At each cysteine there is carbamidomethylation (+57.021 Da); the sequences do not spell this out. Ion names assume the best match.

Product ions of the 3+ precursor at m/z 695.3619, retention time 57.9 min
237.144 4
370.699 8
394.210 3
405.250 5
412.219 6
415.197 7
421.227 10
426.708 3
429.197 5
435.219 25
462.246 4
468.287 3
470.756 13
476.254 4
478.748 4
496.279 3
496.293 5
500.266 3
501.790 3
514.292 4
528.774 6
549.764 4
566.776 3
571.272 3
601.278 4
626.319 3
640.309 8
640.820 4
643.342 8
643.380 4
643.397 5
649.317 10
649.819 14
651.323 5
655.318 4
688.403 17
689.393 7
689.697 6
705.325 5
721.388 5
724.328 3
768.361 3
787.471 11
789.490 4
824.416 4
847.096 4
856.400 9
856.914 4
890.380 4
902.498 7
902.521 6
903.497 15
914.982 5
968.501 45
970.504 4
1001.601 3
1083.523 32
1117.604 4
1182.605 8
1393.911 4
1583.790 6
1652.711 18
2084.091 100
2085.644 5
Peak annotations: y_5+ = 688.403; y_6+ +V = 787.471; y_7+ +D = 902.498; y_12++ = 721.388; b_4+ = 514.292; b_5+ +E = 643.342; b_6++ +P = 370.699; b_7++ +E = 435.219; b_8+ +V = 968.501; b_9+ +D = 1083.523; b_10+ +V = 1182.605; b_11++ +D = 649.317; b_14++ +VWE = 856.400; b_4-H2O+ = 496.293; b_5-NH3+ = 626.319; b_7-NH3++ = 426.708; b_11-H2O++ = 640.309; prec-NH3+++ = 689.697; prec+ = 2084.091; VWE internal = 415.197; VDVD internal = 429.197; b_11++ isotope = 649.819
First choice: KQKEEPEVDVDVWEILK
ID confidence: 0.99
Elemental formula: C94H150N22O31
Precursor error: -9.5 ppm
Matched intensity: 61%
Bonds covered: 10 of 16
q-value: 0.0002
Measured neutral mass: 2083.064 Da

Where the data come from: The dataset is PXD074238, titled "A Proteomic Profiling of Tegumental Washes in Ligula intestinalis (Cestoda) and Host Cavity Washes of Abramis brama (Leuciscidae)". The study characterises the host–parasite interface between Ligula intestinalis plerocercoids and their fish host, the common bream. Proteomes of tegumental washes from the parasite surface and of body cavity washes from infected and uninfected bream were compared, with each sample run in duplicate. Digestion was done with trypsin. Which instrument? timsTOF Pro.